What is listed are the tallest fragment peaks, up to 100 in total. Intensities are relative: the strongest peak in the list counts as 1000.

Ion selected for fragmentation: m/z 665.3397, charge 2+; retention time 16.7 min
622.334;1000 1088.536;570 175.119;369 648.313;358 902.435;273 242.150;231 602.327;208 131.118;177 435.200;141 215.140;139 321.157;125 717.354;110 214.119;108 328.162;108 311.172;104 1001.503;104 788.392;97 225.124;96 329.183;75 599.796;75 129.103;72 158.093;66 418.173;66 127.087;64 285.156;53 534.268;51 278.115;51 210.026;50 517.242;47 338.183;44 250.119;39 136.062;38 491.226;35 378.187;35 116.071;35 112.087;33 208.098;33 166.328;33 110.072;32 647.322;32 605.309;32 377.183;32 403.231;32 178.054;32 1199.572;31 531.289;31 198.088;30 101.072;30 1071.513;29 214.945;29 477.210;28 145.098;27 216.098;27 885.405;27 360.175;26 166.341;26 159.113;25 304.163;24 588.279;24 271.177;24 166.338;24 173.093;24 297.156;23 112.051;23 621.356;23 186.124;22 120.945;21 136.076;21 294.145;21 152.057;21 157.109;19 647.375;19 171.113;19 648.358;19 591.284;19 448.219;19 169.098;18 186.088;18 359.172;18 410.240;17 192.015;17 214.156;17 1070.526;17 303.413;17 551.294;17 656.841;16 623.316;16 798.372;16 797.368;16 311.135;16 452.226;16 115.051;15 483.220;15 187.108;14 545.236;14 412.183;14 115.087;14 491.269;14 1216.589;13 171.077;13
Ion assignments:
  1088.536 y10
  175.119 y1
  902.435 y8
  242.150 b2
  602.327 y5
  717.354 y6
  311.172 b3-H2O
  1001.503 y9
  788.392 y7
  225.124 b2-NH3
  329.183 b3
  599.796 y11-H2O^2+
  158.093 y1-NH3
  285.156 int VNA
  112.087 immonium R-NH3
  403.231 y3
  1199.572 y11-NH3
  531.289 y4
  101.072 immonium Q
  1071.513 y10-NH3
  885.405 y8-NH3
  304.163 y2
  157.109 y1-H2O
  410.240 b4-H2O
  214.156 a2
  1070.526 y10-H2O
  1216.589 y11
Suggested sequence: IQSVNADAQVER [90%]
Modifications: none
Precursor mass error: -2.7 ppm
Matched intensity: 41%
Bond coverage: 11 of 11
Source protein: Elongation factor G (fusA, A0A0S4KT37)
Residues: 630-641
Organism: Candidatus Nitrospira
Observed mass: 1328.665 Da
Order taken from the database: none

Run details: organism=Candidatus Nitrospira inopinata. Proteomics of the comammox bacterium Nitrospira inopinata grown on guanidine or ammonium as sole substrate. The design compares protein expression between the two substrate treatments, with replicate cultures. Peptides were generated by digestion with trypsin. Instrument: Q Exactive HF (fragmentation by HCD).